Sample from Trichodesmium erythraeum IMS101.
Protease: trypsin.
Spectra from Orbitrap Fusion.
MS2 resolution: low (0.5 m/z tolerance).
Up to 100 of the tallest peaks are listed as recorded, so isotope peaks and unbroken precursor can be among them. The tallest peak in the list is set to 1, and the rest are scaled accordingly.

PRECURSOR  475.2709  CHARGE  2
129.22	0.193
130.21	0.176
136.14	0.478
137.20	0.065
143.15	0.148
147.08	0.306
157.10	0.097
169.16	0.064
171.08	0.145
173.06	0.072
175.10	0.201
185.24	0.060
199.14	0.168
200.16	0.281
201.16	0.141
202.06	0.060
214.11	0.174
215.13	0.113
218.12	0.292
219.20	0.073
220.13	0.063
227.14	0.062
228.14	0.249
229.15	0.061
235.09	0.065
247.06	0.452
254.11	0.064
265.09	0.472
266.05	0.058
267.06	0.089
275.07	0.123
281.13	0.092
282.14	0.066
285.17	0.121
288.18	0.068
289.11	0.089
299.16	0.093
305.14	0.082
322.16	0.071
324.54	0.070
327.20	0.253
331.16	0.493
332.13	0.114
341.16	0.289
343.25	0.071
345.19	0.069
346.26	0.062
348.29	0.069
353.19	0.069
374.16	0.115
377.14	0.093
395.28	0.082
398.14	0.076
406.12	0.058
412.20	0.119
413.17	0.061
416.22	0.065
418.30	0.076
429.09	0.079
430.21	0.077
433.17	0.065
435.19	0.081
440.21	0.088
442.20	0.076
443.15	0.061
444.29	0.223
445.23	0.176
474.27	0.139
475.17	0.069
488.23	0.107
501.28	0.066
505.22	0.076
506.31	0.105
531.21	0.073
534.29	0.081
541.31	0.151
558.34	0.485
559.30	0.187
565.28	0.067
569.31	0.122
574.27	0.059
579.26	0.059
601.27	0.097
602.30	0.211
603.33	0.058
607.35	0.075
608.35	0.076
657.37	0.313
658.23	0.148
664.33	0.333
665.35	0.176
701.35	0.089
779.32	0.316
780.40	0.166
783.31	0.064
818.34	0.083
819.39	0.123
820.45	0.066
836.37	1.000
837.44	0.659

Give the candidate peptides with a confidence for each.
1. EYVNILAK - 0.99

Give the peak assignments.
136.14 -> immonium Y; 147.08 -> y1; 218.12 -> y2; 265.09 -> a2; 275.07 -> b2-H2O; 331.16 -> y3; 374.16 -> b3-H2O; 444.29 -> y4; 488.23 -> b4-H2O; 506.31 -> b4; 541.31 -> y5-NH3; 558.34 -> y5; 559.30 -> y5 iso1; 601.27 -> b5-H2O; 657.37 -> y6; 658.23 -> y6 iso1